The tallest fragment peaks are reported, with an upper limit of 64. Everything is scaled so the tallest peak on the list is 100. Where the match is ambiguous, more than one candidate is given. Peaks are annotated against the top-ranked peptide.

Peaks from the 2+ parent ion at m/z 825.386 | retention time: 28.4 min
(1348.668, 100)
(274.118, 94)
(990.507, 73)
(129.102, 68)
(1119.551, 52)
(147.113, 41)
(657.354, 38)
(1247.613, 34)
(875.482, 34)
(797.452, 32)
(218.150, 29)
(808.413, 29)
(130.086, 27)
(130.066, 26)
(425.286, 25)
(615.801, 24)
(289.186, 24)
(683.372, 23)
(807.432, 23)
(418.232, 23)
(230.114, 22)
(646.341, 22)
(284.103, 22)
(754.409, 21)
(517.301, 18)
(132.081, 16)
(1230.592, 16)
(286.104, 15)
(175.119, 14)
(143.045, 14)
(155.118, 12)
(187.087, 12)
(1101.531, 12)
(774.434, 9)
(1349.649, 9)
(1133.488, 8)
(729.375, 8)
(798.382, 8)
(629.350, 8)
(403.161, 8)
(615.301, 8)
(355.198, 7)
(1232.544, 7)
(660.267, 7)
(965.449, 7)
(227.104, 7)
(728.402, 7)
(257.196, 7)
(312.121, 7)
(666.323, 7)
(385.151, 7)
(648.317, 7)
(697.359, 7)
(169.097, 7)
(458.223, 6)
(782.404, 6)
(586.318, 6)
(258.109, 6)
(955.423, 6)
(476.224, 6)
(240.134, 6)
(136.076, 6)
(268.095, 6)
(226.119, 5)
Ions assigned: 147.113 -> y1; 218.150 -> y2; 289.186 -> y3; 418.232 -> y4; 517.301 -> y5; 646.341 -> y6; 774.434 -> y7; 875.482 -> y8; 990.507 -> y9; 1119.551 -> y10; 1247.613 -> y11; 1348.668 -> y12; 403.161 -> b3; 660.267 -> b5; 1133.488 -> b9; 1232.544 -> b10; 129.102 -> y1-H2O; 130.086 -> y1-NH3; 1101.531 -> y10-H2O; 1230.592 -> y11-NH3; 615.301 -> y11-H2O^2+; 615.801 -> y11-NH3^2+; 666.323 -> y12-NH3^2+; 284.103 -> b2-H2O; 385.151 -> b3-H2O; 274.118 -> a2; 230.114 -> TQ internal; 258.109 -> QE internal
Putative IDs:
- DWTQEDTKEVEAAK	0.99
Modified residues: none | Molecular formula: C70H108N18O28 | Bond coverage: 12 of 13 | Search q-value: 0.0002 | Protein: Succinate--CoA ligase [ADP-forming] subunit beta, mitochondrial (LOC551958, A0A7M7R874) | Position in protein: 681-694 | Organism: Apis mellifera | Neutral mass: 1648.757 Da | Order taken from the database: D1-W2

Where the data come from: Species: Apis mellifera. Cleavage enzyme: trypsin. Run on Q Exactive.